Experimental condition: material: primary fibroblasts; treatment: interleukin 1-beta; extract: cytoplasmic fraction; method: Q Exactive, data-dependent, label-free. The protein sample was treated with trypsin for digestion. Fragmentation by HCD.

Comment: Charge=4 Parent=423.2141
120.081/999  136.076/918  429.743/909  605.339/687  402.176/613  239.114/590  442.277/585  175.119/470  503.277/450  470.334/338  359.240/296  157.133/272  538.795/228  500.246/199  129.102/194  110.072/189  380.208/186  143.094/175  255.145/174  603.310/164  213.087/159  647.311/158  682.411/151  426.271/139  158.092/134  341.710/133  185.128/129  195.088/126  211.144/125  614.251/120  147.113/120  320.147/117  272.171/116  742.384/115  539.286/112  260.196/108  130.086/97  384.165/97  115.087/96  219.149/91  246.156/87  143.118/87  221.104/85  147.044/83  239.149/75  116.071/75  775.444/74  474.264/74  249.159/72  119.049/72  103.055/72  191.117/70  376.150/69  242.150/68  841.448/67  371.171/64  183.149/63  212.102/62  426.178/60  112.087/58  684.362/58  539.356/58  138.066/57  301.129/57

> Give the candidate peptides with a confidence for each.
  THYPDAFVREDLAR	firm

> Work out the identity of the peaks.
immonium F = 120.081 | immonium Y = 136.076 | y7^2 = 429.743 | b3 = 402.176 | b2 = 239.114 | y1 = 175.119 | y8^2 = 503.277 | y3 = 359.240 | int(LA-CO) = 157.133 | y9^2 = 538.795 | int(VRED) = 500.246 | immonium H = 110.072 | y6^2 = 380.208 | y5 = 603.310 | int(PD) = 213.087 | y1-NH3 = 158.092 | int(LA) = 185.128 | b5 = 614.251 | y6-NH3 = 742.384 | b3-H2O = 384.165 | y2 = 246.156 | b2-H2O = 221.104 | y4 = 474.264 | int(YPD) = 376.150 | y7-NH3 = 841.448 | immonium R-NH3 = 112.087 | int(HY) = 301.129

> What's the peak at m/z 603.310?
The ion y5 accounts for m/z 603.310: the last 5 residues (EDLAR), charge 1+.

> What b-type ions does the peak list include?
b2, b3 and b5.

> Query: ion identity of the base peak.
The ion immonium F gives the peak at m/z 120.081; it corresponds to the immonium ion of phenylalanine.